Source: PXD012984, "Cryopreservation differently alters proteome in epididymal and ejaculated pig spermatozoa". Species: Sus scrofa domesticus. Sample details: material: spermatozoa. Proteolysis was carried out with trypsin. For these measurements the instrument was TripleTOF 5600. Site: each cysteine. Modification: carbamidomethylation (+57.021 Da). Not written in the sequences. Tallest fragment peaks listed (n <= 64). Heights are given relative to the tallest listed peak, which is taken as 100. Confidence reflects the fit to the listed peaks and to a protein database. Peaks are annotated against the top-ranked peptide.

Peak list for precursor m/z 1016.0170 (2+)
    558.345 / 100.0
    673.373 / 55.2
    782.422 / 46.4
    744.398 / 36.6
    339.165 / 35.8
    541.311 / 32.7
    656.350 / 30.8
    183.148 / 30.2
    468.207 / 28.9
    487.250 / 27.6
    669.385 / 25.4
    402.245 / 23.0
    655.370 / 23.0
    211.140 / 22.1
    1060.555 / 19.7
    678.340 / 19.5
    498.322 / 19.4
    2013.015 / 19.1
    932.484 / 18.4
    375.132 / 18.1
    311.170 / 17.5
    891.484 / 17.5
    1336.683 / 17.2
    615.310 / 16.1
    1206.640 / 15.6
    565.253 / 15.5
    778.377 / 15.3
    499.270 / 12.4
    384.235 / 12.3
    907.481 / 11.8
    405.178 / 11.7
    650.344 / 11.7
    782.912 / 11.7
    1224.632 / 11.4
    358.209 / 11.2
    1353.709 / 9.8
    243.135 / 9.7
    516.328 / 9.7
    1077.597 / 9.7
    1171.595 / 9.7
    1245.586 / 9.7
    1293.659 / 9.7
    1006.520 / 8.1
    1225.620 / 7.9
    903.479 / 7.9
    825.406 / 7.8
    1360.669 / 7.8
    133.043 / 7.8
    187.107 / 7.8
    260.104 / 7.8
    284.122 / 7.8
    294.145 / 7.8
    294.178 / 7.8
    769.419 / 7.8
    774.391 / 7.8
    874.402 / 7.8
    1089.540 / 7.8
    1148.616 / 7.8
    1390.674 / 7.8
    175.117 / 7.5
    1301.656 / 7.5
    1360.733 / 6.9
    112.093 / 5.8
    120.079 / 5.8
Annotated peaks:
| m/z | ion |
|---|---|
| 175.117 | y(1) +R |
| 558.345 | y(4) +NLR |
| 673.373 | y(5) +D |
| 1077.597 | y(8) +QYI |
| 1206.640 | y(9) +E |
| 1353.709 | y(10) +F |
| 782.422 | y(12)^2+ +PL |
| 903.479 | y(14)^2+ +LE |
| 339.165 | b(3) +(-17.03)-QNL |
| 468.207 | b(4) +E |
| 565.253 | b(5) +P |
| 678.340 | b(6) +L |
| 825.406 | b(7) +F |
| 1245.586 | b(10) +EQY |
| 541.311 | y(4)-17 |
| 655.370 | y(5)-18 |
| 656.350 | y(5)-17 |
| 769.419 | y(6)-17 |
| 932.484 | y(7)-17 |
| 1060.555 | y(8)-17 |
| 1336.683 | y(10)-17 |
| 311.170 | a(3) |
| 243.135 | LE internal |
| 358.209 | PLF internal |
| 384.235 | NLR internal |
| 405.178 | FEQ internal |
| 615.310 | PLFEQ internal |
| 778.377 | PLFEQY internal |
| 120.079 | imm F |
Candidate: (-17.03)-QNLEPLFEQYIDNLRR (confidence 45%); (-17.03)-QNLEPLFEQYINDLRR (confidence 25%)
Two adjacent residues could be the other way round.
Observed mass: 2030.019 Da